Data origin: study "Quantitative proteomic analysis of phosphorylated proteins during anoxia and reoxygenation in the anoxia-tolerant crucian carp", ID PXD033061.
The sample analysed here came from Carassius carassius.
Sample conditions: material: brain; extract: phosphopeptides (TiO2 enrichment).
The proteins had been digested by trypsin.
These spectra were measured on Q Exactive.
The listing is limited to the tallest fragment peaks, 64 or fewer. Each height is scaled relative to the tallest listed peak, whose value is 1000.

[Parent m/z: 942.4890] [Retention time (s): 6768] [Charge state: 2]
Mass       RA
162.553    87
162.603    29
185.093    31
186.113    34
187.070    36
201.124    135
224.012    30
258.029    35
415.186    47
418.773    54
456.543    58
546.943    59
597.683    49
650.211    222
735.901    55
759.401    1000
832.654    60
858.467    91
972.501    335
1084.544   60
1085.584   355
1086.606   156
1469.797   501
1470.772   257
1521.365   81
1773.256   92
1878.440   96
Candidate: DIGEPSSIINVPGESTLR
Est. probability: 90%
Chemical formula: C80H134N22O30 | Calculated monoisotopic mass: 1882.9636 Da
Fragment ions:
759.401 y7
858.467 y8
972.501 y9
1085.584 y10
1469.797 y14
415.186 b4
201.124 a2
185.093 int. PS
187.070 int. GE